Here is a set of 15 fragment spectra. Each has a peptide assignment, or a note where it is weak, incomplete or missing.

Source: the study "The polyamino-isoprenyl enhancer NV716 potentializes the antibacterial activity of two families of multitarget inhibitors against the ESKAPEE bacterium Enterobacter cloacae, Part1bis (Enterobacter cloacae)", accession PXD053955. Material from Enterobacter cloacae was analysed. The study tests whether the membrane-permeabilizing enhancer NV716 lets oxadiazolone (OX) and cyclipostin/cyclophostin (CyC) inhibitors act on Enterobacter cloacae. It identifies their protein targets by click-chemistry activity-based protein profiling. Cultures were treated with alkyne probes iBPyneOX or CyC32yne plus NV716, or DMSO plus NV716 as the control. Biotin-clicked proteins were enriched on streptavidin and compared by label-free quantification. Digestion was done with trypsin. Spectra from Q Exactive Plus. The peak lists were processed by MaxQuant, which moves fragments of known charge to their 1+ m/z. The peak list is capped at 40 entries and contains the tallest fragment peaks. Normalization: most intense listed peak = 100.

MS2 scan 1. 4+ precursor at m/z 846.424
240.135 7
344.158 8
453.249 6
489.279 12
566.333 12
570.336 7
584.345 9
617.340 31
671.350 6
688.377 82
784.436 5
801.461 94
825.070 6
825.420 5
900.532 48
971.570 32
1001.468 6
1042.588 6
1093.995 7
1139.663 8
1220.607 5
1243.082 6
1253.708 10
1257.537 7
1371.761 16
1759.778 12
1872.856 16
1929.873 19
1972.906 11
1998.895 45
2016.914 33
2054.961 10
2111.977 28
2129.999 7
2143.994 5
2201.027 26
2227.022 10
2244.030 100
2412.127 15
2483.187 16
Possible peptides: {"SQQVTDAC(+57.02)HK(+43.01)HGGFYLGSIGGPAAVLAQNSIR": 0.40}
Precursor neutral mass: 3381.667 Da
Fragment annotation: 240.135 -> internal PAA | 344.158 -> b3 | 489.279 -> y4 | 570.336 -> y11++ | 617.340 -> y5 | 671.350 -> y6-NH3 | 688.377 -> y6 | 784.436 -> y7-NH3 | 801.461 -> y7 | 900.532 -> y8 | 971.570 -> y9 | 1093.995 -> b20++ | 1139.663 -> y11 | 1253.708 -> y13 | 1759.778 -> b15 | 1872.856 -> b16 | 1929.873 -> b17 | 1998.895 -> b18-H2O | 2016.914 -> b18 | 2111.977 -> b19-H2O | 2129.999 -> b19 | 2227.022 -> b21-NH3 | 2244.030 -> b21 | 2412.127 -> b23 | 2483.187 -> b24

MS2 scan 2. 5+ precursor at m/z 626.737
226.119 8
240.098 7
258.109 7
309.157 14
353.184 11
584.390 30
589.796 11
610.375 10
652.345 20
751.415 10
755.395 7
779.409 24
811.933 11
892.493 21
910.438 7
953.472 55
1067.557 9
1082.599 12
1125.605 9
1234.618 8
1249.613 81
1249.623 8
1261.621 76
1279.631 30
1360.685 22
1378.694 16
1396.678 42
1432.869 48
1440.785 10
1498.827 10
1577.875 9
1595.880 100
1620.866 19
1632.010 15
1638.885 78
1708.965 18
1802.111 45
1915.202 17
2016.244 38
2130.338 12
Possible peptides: no confident match
Precursor neutral mass: 3128.649 Da

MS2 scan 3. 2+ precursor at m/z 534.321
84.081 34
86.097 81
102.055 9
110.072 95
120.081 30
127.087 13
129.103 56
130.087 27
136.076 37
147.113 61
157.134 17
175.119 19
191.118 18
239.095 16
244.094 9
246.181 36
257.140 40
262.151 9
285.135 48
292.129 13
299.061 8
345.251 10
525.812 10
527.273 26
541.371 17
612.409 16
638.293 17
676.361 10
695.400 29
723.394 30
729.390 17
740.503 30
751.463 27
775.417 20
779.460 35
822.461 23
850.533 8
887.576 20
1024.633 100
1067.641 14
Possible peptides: {"(+43.01)-HFKAPVVVK": 0.50, "HFK(+43.01)APVVVK": 0.35}
These differ only in where the modification sits.
Precursor neutral mass: 1066.627 Da
Fragment annotation (top candidate): 84.081 -> Imm-K-NH3 | 110.072 -> Imm-H | 120.081 -> Imm-F | 129.103 -> y1-H2O | 130.087 -> y1-NH3 | 147.113 -> y1 | 246.181 -> y2 | 345.251 -> y3 | 525.812 -> p-NH3++ | 527.273 -> b4 | 541.371 -> y5 | 612.409 -> y6 | 695.400 -> a6 | 723.394 -> b6 | 740.503 -> y7 | 822.461 -> b7 | 887.576 -> y8 | 1067.641 -> p

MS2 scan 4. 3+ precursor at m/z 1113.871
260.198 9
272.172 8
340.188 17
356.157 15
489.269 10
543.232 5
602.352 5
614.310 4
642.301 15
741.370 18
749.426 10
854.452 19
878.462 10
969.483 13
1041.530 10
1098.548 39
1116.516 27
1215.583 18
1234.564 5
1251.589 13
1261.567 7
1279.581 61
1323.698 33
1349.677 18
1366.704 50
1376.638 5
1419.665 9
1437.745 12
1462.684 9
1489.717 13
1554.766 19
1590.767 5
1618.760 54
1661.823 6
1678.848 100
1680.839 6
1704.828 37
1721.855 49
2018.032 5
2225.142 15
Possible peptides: {"GQYGHVVIDM(+15.99)YPLEPGSNPK(+43.01)GYEFINDIK": 0.90}
Cleavages seen: 18 of 28 | Precursor neutral mass: 3338.591 Da | Order not shown by the fragments: G1-H5, P15-N18, P19-K20, N26-D27, I28-K29
Fragment annotation: 260.198 -> y2 | 340.188 -> internal PLE | 356.157 -> internal PGSN | 489.269 -> y4 | 543.232 -> b5 | 602.352 -> y5 | 614.310 -> a6 | 642.301 -> b6 | 741.370 -> b7 | 749.426 -> y6 | 854.452 -> b8 | 878.462 -> y7 | 969.483 -> b9 | 1041.530 -> y8 | 1098.548 -> y9 | 1116.516 -> b10 | 1215.583 -> b11-CH4SO | 1251.589 -> a11 | 1261.567 -> b11-H2O | 1279.581 -> b11 | 1366.704 -> y11 | 1376.638 -> b12 | 1489.717 -> b13 | 1554.766 -> b14-CH4SO | 1590.767 -> a14 | 1618.760 -> b14 | 1704.828 -> y15-NH3 | 1721.855 -> y15

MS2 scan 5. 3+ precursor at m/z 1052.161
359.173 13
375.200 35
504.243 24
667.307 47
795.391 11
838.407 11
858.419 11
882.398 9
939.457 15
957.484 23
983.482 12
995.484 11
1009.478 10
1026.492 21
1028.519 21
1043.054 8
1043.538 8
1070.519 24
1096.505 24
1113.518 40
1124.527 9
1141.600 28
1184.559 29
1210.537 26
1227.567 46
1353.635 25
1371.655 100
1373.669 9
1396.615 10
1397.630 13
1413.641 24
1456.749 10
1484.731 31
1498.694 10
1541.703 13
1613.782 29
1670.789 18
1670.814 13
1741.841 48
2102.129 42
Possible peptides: {"FGASISGSH(+57.02)VAIDDIEGAWNSSTKYEGGNK": 0.15, "(+57.02)-FGASISGSHVAIDDIEGAWNSSTKYEGGNK": 0.10}
These differ only in where the modification sits.
Precursor neutral mass: 3153.461 Da
Fragment annotation (top candidate): 375.200 -> y4 | 504.243 -> y5 | 667.307 -> y6 | 983.482 -> y9 | 1070.519 -> y10 | 1184.559 -> y11 | 1498.694 -> y14

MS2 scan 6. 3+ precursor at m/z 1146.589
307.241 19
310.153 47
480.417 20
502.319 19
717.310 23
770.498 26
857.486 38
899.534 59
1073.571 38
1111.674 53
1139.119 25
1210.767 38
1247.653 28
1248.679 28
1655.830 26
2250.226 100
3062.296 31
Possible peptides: {"DVLMEEIIANYHANAQDAEVVLVEGLVPTRK with an M+1 precursor": 0.45, "DVLMEEIIAN(+0.98)YHANAQDAEVVLVEGLVPTRK": 0.15}
Either deamidation, or the instrument picked a heavier isotope.
Precursor neutral mass: 3436.745 Da (M+1 peak)
Fragment annotation (top candidate): 717.310 -> b6 | 770.498 -> y7 | 899.534 -> y8 | 1073.571 -> y20++ | 1111.674 -> y10 | 1210.767 -> y11 | 1247.653 -> y23++

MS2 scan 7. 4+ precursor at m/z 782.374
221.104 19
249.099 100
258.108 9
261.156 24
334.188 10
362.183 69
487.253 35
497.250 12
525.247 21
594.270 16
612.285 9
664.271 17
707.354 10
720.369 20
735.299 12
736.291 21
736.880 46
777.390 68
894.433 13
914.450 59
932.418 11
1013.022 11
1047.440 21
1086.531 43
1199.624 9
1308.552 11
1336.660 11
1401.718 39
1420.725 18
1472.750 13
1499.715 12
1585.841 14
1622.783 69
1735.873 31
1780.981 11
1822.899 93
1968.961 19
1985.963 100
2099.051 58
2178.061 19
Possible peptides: {"QEN(+0.98)ATHAPVDFDTNIATTITAHGPGYIDR": 0.85}
Cleavages seen: 11 of 28 | Precursor neutral mass: 3125.467 Da | Order not shown by the fragments: N3-V9, D10-N14, T20-A21, P24-R29
Fragment annotation: 258.108 -> b2 | 664.271 -> b6-H2O | 720.369 -> y6 | 735.299 -> b7-H2O | 736.291 -> b7-NH3 | 736.880 -> y14++ | 777.390 -> y7 | 914.450 -> y8 | 932.418 -> b9-NH3 | 1047.440 -> b10-NH3 | 1086.531 -> y10 | 1199.624 -> y11 | 1308.552 -> b12-H2O | 1401.718 -> y13 | 1472.750 -> y14 | 1499.715 -> y28++ | 1585.841 -> y15 | 2178.061 -> y20

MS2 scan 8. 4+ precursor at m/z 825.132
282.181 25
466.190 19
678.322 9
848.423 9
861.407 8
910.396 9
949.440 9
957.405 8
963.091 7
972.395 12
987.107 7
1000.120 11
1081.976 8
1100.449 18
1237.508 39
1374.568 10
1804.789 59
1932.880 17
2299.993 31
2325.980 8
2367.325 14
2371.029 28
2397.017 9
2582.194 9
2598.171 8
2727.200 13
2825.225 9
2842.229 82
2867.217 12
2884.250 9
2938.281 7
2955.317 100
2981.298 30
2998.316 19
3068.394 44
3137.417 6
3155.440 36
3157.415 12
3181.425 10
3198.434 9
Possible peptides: none found
Precursor neutral mass: 3296.499 Da

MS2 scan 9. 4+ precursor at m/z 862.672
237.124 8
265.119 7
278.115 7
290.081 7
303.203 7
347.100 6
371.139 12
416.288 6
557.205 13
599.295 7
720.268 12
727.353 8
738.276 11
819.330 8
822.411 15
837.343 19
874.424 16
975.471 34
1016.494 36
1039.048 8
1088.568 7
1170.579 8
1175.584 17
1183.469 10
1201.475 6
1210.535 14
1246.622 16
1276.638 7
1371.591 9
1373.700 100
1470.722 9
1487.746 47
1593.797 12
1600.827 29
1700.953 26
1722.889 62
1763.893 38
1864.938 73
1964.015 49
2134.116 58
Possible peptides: {"EVC(+57.02)EGYVYNSIGIVTYLNPFIGHHN(-17.03)GDIVGK": 0.70}
Precursor neutral mass: 3446.659 Da
Fragment annotation: 237.124 -> internal TY-CO | 265.119 -> internal TY | 278.115 -> internal YN | 290.081 -> internal C(+57.02)E | 303.203 -> y3 | 347.100 -> internal C(+57.02)EG | 371.139 -> b3-H2O | 416.288 -> y4 | 557.205 -> b5-H2O | 720.268 -> b6-H2O | 738.276 -> b6 | 819.330 -> b7-H2O | 822.411 -> y8 | 837.343 -> b7 | 1016.494 -> y10 | 1039.048 -> y19++ | 1183.469 -> b10-H2O | 1201.475 -> b10 | 1276.638 -> y12 | 1371.591 -> b12 | 1373.700 -> y13 | 1470.722 -> y14-NH3 | 1487.746 -> y14 | 1600.827 -> y15 | 1763.893 -> y16 | 1864.938 -> y17 | 1964.015 -> y18 | 2134.116 -> y20

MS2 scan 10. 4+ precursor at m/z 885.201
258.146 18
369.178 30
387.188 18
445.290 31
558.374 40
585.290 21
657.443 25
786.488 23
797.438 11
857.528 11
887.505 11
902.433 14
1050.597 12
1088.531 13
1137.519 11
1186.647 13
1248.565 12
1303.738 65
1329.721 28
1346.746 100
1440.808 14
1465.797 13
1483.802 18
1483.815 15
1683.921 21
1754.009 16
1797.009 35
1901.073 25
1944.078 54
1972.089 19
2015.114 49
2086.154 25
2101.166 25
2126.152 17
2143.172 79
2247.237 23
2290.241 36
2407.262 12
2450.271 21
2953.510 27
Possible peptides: {"GVTEPTPTFSAC(+57.02)FGAAFLSLHPTQYAEVLVK(+43.01)R": 0.70}
Precursor neutral mass: 3536.775 Da
Fragment annotation: 258.146 -> b3 | 369.178 -> b4-H2O | 387.188 -> b4 | 445.290 -> y3 | 558.374 -> y4 | 585.290 -> b6 | 657.443 -> y5 | 786.488 -> y6 | 857.528 -> y7 | 1088.531 -> b11 | 1248.565 -> b12 | 1329.721 -> y11-NH3 | 1346.746 -> y11 | 1465.797 -> y12-H2O | 1483.802 -> y12 | 1683.921 -> y14 | 1797.009 -> y15 | 1944.078 -> y16 | 2015.114 -> y17 | 2086.154 -> y18 | 2126.152 -> y19-NH3 | 2143.172 -> y19 | 2290.241 -> y20 | 2450.271 -> y21 | 2953.510 -> y26

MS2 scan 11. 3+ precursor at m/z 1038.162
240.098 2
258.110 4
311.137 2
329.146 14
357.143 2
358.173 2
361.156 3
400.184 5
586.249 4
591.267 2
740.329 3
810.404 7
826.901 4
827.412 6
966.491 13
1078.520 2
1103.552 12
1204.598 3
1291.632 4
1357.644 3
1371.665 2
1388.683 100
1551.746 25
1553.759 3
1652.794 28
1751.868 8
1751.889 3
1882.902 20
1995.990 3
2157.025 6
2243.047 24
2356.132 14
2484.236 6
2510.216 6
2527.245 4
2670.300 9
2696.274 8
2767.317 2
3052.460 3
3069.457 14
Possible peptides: {"AEQAGEK(+43.01)LSC(+57.02)IMVTYPSTHGVYEETIR": 0.90}
Cleavages seen: 17 of 26 | Precursor neutral mass: 3111.464 Da | Order not shown by the fragments: A1-Q3, G5-E6, G20-V21, Y22-R27
Fragment annotation: 240.098 -> internal EQ-H2O | 258.110 -> internal EQ | 311.137 -> b3-H2O | 329.146 -> b3 | 358.173 -> internal GEK(+43.01) | 361.156 -> internal LSC(+57.02) | 400.184 -> b4 | 586.249 -> b6 | 740.329 -> b7-NH3 | 810.404 -> y6 | 826.901 -> y14++ | 966.491 -> y8 | 1078.520 -> y18++ | 1103.552 -> y9 | 1204.598 -> y10 | 1291.632 -> y11 | 1371.665 -> y12-NH3 | 1388.683 -> y12 | 1551.746 -> y13 | 1652.794 -> y14 | 1751.868 -> y15 | 1882.902 -> y16 | 1995.990 -> y17 | 2243.047 -> y19 | 2356.132 -> y20 | 2510.216 -> y21-NH3 | 2527.245 -> y21 | 2696.274 -> y23-NH3 | 2767.317 -> y24-NH3

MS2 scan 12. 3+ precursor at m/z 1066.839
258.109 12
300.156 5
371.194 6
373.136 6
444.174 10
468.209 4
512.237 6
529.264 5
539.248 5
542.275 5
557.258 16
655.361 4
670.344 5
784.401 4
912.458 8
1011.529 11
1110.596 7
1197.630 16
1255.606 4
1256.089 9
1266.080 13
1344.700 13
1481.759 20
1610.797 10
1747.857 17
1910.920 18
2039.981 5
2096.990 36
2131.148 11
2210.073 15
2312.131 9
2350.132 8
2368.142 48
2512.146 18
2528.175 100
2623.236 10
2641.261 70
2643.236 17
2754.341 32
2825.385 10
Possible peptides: {"GEADALIC(+57.02)GTIGEYHEHFSVVQEIFGYR with an M+1 precursor": 0.99}
Cleavages seen: 21 of 27 | Precursor neutral mass: 3197.495 Da (M+1 peak) | Order not shown by the fragments: G1-A3, G9-T10, F25-R28
Fragment annotation: 258.109 -> b3 | 300.156 -> internal DAL | 371.194 -> internal QEI | 373.136 -> b4 | 444.174 -> b5 | 529.264 -> a6 | 539.248 -> b6-H2O | 542.275 -> y4 | 557.258 -> b6 | 655.361 -> y5 | 670.344 -> b7 | 784.401 -> y6 | 912.458 -> y7 | 1011.529 -> y8 | 1110.596 -> y9 | 1197.630 -> y10 | 1256.089 -> y21-NH3++ | 1344.700 -> y11 | 1481.759 -> y12 | 1610.797 -> y13 | 1747.857 -> y14 | 1910.920 -> y15 | 2039.981 -> y16 | 2096.990 -> y17 | 2210.073 -> y18 | 2350.132 -> y20-H2O | 2368.142 -> y20 | 2528.175 -> y21 | 2623.236 -> y22-H2O | 2641.261 -> y22 | 2754.341 -> y23 | 2825.385 -> y24

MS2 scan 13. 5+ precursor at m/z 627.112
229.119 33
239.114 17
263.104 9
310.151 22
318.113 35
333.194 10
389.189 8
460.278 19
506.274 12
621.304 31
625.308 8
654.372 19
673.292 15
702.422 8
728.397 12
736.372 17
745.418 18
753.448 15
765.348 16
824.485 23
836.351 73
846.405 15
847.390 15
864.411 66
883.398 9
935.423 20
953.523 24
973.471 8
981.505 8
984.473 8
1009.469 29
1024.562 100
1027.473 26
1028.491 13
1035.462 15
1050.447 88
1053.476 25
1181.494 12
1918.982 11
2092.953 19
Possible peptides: {"THAPVDFDTSVASTITSHDAGYINK(+43.01)ALEK": 0.40}
Precursor neutral mass: 3130.524 Da
Fragment annotation: 239.114 -> b2 | 310.151 -> b3 | 389.189 -> b4-H2O | 460.278 -> y4 | 506.274 -> b5 | 621.304 -> b6 | 728.397 -> y6-NH3 | 736.372 -> y13-NH3++ | 745.418 -> y6 | 883.398 -> b8 | 981.505 -> y18++ | 1027.473 -> b20++ | 1053.476 -> b10-H2O | 2092.953 -> b21-H2O

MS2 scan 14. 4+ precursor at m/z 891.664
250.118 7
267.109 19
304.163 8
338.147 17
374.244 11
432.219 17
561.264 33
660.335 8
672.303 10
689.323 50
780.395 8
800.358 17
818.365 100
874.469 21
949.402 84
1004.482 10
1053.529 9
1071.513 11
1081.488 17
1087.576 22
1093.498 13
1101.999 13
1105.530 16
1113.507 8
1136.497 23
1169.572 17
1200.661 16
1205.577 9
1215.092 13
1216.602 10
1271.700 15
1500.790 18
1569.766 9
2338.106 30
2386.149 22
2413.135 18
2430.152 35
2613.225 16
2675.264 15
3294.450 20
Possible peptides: {"ILFYTGVNHK(+43.01)IGEVHDGAATM(+15.99)DWMEQEQER": 0.35}
Precursor neutral mass: 3562.627 Da
Fragment annotation: 304.163 -> y2 | 374.244 -> b3 | 432.219 -> y3 | 561.264 -> y4 | 672.303 -> y5-NH3 | 689.323 -> y5 | 800.358 -> y6-H2O | 818.365 -> y6 | 949.402 -> y7 | 1215.092 -> b22++

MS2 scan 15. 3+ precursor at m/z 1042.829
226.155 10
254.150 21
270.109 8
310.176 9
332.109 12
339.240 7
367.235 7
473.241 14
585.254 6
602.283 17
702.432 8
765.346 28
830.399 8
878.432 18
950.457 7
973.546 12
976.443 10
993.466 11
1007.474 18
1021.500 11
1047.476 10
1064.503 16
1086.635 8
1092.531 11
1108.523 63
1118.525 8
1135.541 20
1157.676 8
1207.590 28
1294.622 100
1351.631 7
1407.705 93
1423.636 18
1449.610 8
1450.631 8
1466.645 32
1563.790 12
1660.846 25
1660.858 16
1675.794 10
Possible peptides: no confident match
Precursor neutral mass: 3125.465 Da